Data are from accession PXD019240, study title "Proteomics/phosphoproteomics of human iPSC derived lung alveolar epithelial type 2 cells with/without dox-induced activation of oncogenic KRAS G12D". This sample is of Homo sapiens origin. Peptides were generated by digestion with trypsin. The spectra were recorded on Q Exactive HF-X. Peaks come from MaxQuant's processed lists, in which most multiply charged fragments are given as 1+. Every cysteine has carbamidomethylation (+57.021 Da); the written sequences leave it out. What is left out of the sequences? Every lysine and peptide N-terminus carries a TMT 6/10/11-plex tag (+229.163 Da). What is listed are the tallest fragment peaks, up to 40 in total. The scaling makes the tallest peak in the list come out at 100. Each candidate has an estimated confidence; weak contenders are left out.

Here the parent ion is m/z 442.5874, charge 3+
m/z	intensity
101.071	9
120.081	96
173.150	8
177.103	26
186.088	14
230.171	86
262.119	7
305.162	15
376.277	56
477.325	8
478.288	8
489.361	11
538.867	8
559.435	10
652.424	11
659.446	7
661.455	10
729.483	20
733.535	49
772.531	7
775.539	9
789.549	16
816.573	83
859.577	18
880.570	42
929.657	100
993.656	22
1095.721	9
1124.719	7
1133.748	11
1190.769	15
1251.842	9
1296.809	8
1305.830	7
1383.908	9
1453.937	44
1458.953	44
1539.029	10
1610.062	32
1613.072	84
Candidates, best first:
- TFQDGATK [90%]
Chemical formula: C53[13C]8H98N12[15N]2O18 | Mass error: +0.8 ppm | Intensity explained: 25% | Cleavages seen: 3 of 7 | Residues whose order the peaks leave open: T1-F2, Q3-A6
Annotation: Imm-Q (101.071) | Imm-F (120.081) | tag ion (230.171) | y1 (376.277) | y2 (477.325) | b2 (478.288)